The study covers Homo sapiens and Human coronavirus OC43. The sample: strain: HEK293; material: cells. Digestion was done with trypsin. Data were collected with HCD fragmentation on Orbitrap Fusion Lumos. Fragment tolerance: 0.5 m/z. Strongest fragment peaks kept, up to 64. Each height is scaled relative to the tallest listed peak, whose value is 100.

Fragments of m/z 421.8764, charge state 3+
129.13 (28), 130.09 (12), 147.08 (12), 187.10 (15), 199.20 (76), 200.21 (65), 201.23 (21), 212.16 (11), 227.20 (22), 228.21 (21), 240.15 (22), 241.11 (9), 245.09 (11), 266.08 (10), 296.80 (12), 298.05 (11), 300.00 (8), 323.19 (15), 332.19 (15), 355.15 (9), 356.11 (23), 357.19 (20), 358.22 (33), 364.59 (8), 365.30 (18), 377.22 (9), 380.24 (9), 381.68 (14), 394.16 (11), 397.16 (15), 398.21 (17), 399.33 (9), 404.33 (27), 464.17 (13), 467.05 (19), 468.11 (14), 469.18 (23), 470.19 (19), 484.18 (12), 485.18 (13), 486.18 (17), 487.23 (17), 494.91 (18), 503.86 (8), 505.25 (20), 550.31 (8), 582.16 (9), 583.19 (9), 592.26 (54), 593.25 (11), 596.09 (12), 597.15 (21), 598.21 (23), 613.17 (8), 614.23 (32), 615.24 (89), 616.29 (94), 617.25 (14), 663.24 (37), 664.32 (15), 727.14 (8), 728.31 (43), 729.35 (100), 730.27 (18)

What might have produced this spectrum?
EQEDVASTTRK, high

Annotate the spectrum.
mz,ion
147.08,y1
296.80,y5(2+)
332.19,y6(2+)
380.24,b7(2+)
381.68,y7(2+)
404.33,y3
503.86,y9(2+)
505.25,y4
592.26,y5
593.25,y5+i
663.24,y6
664.32,y6+i

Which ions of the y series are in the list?
y1, y3, y4, y5, y6, y7 and y9.

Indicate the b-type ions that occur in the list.
b7.

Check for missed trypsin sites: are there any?
The enzyme failed to cut after R10, giving a count of 1.

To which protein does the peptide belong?
E3 UFM1-protein ligase 1 (UFL1, O94874, Homo sapiens), residues 760 to 770.